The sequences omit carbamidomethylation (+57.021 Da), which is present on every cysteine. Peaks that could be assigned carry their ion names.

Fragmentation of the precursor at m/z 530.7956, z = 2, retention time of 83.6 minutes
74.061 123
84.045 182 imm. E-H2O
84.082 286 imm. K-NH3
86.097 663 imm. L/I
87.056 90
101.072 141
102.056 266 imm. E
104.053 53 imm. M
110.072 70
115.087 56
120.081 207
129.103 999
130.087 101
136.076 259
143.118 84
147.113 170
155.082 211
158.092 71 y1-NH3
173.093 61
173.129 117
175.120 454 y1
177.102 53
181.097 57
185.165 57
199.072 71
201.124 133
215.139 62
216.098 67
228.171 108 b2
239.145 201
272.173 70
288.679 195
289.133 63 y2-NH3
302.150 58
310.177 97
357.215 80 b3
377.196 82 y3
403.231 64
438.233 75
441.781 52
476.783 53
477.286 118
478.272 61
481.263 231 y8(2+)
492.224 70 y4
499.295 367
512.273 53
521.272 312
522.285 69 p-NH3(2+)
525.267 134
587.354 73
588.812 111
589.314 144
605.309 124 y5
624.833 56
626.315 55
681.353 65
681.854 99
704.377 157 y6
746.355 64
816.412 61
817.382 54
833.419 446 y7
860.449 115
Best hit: VKEVLDAMR
Confidence: near certain
Chemical formula: C45H81N13O14S | Calculated monoisotopic mass: 1059.5747 Da | Error: +1.9 ppm | Cleavages seen: 7 of 8 | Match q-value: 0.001 | Order not fixed by the main ion series: A7-M8

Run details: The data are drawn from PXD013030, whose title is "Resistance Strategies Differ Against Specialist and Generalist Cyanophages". The sample: organism: Synechococcus; treatment: cyanophage infection. The sample was digested using trypsin. Spectra were acquired by HCD fragmentation; the instrument was Q Exactive.